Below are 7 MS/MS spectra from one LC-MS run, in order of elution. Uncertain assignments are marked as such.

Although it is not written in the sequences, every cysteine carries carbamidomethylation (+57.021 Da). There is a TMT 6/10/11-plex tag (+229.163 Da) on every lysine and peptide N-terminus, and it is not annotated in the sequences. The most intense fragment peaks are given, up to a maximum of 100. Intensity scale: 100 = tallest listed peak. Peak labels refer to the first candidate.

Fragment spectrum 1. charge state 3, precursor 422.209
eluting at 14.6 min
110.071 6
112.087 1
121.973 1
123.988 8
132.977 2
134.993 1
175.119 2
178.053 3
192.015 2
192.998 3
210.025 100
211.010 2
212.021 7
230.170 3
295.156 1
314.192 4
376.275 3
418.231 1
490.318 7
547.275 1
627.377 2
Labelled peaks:
175.119 y1
295.156 y4²⁺
418.231 b2
547.275 b3
112.087 immonium R-NH3
230.170 whole tag
Peptide: MGEEERER
Confidence: fairly confident
Not ruled out: none
Mods: only the fixed ones; Formula: C47[13C]4H86N15[15N]O19S; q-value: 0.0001; Taxon: Mus musculus; Residues whose order the peaks leave open: M1-G2, E5-E7

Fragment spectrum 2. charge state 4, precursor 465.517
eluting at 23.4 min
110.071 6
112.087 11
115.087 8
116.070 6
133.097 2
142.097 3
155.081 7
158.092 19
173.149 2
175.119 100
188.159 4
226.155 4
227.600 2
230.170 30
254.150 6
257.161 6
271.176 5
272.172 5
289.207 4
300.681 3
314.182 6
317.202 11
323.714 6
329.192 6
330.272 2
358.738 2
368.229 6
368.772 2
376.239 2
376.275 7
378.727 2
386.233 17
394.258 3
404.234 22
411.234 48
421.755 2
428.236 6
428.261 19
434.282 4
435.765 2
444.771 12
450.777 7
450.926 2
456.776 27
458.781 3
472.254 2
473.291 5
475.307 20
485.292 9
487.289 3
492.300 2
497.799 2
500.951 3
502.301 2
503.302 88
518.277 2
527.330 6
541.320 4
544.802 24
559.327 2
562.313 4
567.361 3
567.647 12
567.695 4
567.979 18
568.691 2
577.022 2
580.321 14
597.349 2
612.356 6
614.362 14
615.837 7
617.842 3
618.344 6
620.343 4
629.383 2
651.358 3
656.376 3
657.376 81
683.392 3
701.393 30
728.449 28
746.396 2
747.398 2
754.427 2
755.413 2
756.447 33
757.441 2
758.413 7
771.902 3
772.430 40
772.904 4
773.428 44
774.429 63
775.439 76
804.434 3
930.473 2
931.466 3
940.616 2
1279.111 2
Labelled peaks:
175.119 y1
629.383 y5
386.233 y7²⁺
472.254 y9²⁺
500.951 y12³⁺
358.738 b2²⁺
394.258 b3²⁺
458.781 b4²⁺
487.289 b5²⁺
544.802 b6²⁺
580.321 b7²⁺
615.837 b8²⁺
651.358 b9²⁺
562.313 b12³⁺
158.092 y1-NH3
428.236 y3-NH3
541.320 y4-NH3
612.356 y5-NH3
683.392 y6-NH3
754.427 y7-NH3
112.087 immonium R-NH3
230.170 whole tag
Peptide: EKAEGDAAALNRR
Confidence: confident
Not ruled out: none
Mods: only the fixed ones; Formula: C72[13C]8H137N23[15N]2O25; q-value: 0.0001; Taxon: Mus musculus; Residues whose order the peaks leave open: L10-R12
Looks chimeric with: SSVPGVR, 2+, precursor 465.78. Ions: b2 404.234, y4 428.261, b3 503.302, y5 527.330, y6 614.362, b5 657.376, b6 756.447

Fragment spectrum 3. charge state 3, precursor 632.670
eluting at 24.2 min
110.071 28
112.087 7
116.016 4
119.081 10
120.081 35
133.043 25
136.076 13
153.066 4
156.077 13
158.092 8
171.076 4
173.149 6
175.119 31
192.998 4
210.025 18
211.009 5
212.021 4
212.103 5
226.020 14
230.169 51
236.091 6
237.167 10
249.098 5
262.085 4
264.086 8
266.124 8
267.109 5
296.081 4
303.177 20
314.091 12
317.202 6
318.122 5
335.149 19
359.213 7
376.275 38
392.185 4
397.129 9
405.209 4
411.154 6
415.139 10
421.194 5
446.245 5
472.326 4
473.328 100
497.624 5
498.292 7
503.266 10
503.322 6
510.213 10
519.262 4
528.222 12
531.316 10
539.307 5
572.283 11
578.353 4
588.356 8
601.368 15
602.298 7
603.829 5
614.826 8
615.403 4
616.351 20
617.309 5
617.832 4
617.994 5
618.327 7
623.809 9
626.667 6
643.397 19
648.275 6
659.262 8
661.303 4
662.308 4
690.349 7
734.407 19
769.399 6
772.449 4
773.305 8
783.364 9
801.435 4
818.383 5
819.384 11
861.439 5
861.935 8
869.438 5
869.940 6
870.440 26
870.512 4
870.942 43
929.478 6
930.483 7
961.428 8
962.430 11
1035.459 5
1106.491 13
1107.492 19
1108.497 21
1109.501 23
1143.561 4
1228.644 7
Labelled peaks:
175.119 y1
405.209 y3
539.307 y7²⁺
603.829 y8²⁺
769.399 y11²⁺
359.213 b1
690.349 b4
861.439 b11²⁺
158.092 y1-NH3
626.667 parent-H2O³⁺
112.087 immonium R-NH3
230.169 whole tag
861.935 b11²⁺+i
Peptide: ETTEESVKETER
Confidence: fairly confident
Not ruled out: none
Mods: only the fixed ones; Formula: C73[13C]8H136N18[15N]2O31; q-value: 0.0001; Residues whose order the peaks leave open: T2-E4, S6-E9, T10-E11

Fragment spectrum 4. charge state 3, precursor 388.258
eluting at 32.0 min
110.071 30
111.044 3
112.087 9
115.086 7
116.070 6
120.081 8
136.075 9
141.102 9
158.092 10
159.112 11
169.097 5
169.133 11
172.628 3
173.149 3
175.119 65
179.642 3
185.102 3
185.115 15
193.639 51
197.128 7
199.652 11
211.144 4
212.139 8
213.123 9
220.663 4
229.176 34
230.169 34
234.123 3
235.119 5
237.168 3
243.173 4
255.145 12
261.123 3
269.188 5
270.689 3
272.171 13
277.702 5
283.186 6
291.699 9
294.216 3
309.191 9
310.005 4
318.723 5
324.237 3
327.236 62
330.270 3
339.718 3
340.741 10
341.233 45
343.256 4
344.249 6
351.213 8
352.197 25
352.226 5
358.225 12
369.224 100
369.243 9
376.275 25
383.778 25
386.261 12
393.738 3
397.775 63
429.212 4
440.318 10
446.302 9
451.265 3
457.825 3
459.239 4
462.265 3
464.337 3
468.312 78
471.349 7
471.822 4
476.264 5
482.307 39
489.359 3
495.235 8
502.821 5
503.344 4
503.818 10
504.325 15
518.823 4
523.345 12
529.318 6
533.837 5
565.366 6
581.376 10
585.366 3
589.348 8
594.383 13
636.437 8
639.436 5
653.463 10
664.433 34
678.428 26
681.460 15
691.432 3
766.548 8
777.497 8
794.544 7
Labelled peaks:
175.119 y1
272.171 y2
369.224 y3
185.115 y3²⁺
482.307 y4
581.376 y5
678.428 y6
339.718 y6²⁺
777.497 y7
193.639 b1²⁺
243.173 b2²⁺
291.699 b3²⁺
681.460 b4
341.233 b4²⁺
794.544 b5
397.775 b5²⁺
446.302 b6²⁺
158.092 y1-NH3
255.145 y2-NH3
351.213 y3-H2O
352.197 y3-NH3
468.312 b2-NH3
565.366 b3-NH3
283.186 b3-NH3²⁺
664.433 b4-NH3
653.463 a4
766.548 a5
169.133 int(VP-CO)
197.128 int(VP)
211.144 int(IP)
112.087 immonium R-NH3
230.169 whole tag
Peptide: RVPVIPPR
Confidence: confident
Not ruled out: none
Mods: only the fixed ones; Formula: C51[13C]4H96N15[15N]O11; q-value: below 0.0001; Taxon: Mus musculus; Residues whose order the peaks leave open: none

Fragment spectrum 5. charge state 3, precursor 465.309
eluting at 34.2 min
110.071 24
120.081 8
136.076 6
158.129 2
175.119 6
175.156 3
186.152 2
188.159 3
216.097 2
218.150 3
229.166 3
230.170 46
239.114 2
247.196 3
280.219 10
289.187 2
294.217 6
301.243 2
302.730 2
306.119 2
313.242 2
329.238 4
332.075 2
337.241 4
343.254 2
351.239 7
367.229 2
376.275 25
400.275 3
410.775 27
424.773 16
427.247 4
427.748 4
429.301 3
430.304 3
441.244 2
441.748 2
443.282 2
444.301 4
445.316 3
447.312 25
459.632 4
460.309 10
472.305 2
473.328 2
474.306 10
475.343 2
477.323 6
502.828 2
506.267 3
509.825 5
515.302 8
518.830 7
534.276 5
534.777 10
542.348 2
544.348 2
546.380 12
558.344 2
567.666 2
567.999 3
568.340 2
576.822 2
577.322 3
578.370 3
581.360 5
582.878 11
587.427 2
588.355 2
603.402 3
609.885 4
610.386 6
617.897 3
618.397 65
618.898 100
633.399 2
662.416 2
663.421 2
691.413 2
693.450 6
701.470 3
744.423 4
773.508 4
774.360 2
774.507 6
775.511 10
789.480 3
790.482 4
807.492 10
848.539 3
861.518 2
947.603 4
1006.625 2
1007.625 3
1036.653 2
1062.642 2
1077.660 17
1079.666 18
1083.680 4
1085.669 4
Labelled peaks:
376.275 y1
693.450 y4
807.492 y6
587.427 b1
294.217 b1²⁺
701.470 b3
351.239 b3²⁺
509.825 b6²⁺
367.229 y5-NH3²⁺
459.632 parent-NH3³⁺
120.081 immonium F
230.170 whole tag
Peptide: KGGIGFK
Confidence: tentative
Not ruled out: none

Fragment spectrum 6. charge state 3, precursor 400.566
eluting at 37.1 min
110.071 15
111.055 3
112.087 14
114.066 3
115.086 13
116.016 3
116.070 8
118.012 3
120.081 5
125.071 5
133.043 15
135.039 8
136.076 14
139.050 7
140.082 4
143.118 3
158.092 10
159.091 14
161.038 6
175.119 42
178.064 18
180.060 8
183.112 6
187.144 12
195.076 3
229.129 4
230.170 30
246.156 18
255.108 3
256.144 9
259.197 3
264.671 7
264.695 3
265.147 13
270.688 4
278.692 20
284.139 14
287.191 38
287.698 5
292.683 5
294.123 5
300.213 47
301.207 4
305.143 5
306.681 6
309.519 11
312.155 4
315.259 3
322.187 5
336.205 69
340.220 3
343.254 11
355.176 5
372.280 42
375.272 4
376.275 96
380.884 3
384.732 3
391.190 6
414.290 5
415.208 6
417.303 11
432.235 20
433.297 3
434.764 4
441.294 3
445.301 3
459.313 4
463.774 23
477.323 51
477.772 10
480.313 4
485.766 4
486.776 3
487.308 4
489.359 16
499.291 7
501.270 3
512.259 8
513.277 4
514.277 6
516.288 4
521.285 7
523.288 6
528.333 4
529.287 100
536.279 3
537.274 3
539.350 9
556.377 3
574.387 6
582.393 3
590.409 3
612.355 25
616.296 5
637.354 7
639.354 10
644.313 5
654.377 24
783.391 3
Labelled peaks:
175.119 y1
246.156 y2
432.235 y3
529.287 y4
265.147 y4²⁺
644.313 y5
287.191 b1
556.377 b3
278.692 b3²⁺
336.205 b4²⁺
384.732 b5²⁺
477.772 b6²⁺
158.092 y1-NH3
229.129 y2-NH3
415.208 y3-NH3
512.259 y4-NH3
783.391 y6-NH3
539.350 b3-NH3
654.377 b4-NH3
259.197 a1
372.280 a2
355.176 int(PWA)
112.087 immonium R-NH3
159.091 immonium W
230.170 whole tag
Peptide: GLRDPWAR
Confidence: confident
Not ruled out: none
Mods: only the fixed ones; Formula: C51[13C]4H87N16[15N]O13; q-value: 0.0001; Taxon: Mus musculus; Residues whose order the peaks leave open: L2-R3

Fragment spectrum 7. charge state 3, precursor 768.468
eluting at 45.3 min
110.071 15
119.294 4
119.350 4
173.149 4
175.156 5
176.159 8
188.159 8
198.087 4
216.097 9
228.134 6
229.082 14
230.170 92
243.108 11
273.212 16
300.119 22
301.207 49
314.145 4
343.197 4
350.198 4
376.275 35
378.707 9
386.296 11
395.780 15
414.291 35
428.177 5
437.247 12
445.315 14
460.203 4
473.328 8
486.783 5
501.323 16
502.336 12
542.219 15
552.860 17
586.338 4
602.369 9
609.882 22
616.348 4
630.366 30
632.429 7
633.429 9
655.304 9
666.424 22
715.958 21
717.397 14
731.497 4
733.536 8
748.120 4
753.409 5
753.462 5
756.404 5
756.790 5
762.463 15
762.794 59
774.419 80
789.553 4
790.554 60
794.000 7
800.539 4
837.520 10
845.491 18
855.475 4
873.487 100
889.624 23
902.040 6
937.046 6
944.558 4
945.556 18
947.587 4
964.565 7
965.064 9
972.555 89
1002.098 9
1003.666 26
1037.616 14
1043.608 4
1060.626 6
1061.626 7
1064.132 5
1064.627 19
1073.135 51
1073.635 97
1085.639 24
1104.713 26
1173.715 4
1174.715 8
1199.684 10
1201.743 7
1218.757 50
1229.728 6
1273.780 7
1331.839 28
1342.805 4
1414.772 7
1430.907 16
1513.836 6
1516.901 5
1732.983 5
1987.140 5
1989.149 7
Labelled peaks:
376.275 y1
733.536 y2
790.554 y3
395.780 y3²⁺
889.624 y4
445.315 y4²⁺
1003.666 y5
502.336 y5²⁺
1104.713 y6
552.860 y6²⁺
1218.757 y7
609.882 y7²⁺
1331.839 y8
666.424 y8²⁺
1430.907 y9
715.958 y9²⁺
794.000 y11²⁺
837.520 y12²⁺
902.040 y13²⁺
945.556 y14²⁺
1002.098 y15²⁺
301.207 b1
414.291 b2
501.323 b3
630.366 b4
717.397 b5
774.419 b6
873.487 b7
972.555 b8
1085.639 b9
1199.684 b10
1414.772 b12
1513.836 b13
964.565 b15²⁺
937.046 y14-NH3²⁺
756.404 b6-H2O
855.475 b7-H2O
273.212 a1
386.296 a2
473.328 a3
602.369 a4
845.491 a7
944.558 a8
762.463 parent-H2O³⁺
762.794 parent-NH3³⁺
198.087 int(NT-H2O)
216.097 int(NT)
228.134 int(IN)
343.197 int(SGVV)
230.170 whole tag
965.064 b15²⁺+i
Peptide: AISESGVVINTNVGKK
Confidence: confident
Not ruled out: none
Mods: only the fixed ones; Formula: C93[13C]12H182N23[15N]3O30; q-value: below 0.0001; Taxon: Mus musculus; Residues whose order the peaks leave open: none

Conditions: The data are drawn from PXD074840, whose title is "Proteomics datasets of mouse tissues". This sample is of Mus musculus origin. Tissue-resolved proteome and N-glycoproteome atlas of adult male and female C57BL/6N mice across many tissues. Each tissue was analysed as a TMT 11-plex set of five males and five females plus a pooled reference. Experimental condition: strain: C57BL/6N; sex: male and female mixed in TMT set. Digestion protease: trypsin. Recorded with HCD fragmentation (instrument: Orbitrap Exploris 240).